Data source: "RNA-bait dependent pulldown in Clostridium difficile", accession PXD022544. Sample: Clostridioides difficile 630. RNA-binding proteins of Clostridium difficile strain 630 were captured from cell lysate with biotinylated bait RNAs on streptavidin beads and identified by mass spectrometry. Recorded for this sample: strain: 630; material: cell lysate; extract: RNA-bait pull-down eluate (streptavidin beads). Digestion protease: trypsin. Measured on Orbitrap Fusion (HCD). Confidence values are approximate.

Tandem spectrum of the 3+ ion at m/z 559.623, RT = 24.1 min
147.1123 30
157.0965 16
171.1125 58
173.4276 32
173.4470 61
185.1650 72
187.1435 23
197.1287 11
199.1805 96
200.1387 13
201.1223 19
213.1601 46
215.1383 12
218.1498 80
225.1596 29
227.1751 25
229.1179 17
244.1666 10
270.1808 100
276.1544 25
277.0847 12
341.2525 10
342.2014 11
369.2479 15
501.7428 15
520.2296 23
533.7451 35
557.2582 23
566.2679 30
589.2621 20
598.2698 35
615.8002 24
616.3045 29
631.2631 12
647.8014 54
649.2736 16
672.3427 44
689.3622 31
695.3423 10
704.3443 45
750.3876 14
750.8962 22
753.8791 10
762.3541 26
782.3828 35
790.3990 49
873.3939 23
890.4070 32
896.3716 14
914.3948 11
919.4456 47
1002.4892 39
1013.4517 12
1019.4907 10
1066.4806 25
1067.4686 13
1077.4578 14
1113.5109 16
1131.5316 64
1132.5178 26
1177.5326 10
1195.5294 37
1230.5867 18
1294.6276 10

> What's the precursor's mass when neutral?
Using (m/z − 1.00728) × 3, the mass is 1675.847 Da.

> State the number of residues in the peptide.
It has 15 residues.

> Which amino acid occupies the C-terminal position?
Lysine, written K.

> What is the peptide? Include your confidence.
#1 IGVLVEM(ox)ETEARDAK | very high, 99%

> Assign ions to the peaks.
147.11: y1, 218.15: y2, 689.36: y6, 790.40: y7, 919.45: y8, 1066.48: y9, 533.75: y9 2+, 1195.53: y10, 598.27: y10 2+, 647.80: y11 2+, 704.34: y12 2+, 753.88: y13 2+, 782.38: y14 2+, 171.11: b2, 270.18: b3, 200.14: y2-H2O, 201.12: y2-NH3, 1002.49: y9-CH4SO, 501.74: y9-CH4SO 2+, 1131.53: y10-CH4SO, 1177.53: y10-H2O, 566.27: y10-CH4SO 2+, 589.26: y10-H2O 2+, 615.80: y11-CH4SO 2+, 672.34: y12-CH4SO 2+, 695.34: y12-H2O 2+, 750.39: y14-CH4SO 2+, 157.10: int GV, 185.17: int VL-CO, 213.16: int VL, 229.12: int VE, 277.08: int EM(ox), 342.20: int LVE, 369.25: int GVLV, 616.30: y11-CH4SO 2+ M+1, 750.90: y14-CH4SO 2+ M+1

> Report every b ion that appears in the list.
b2 and b3.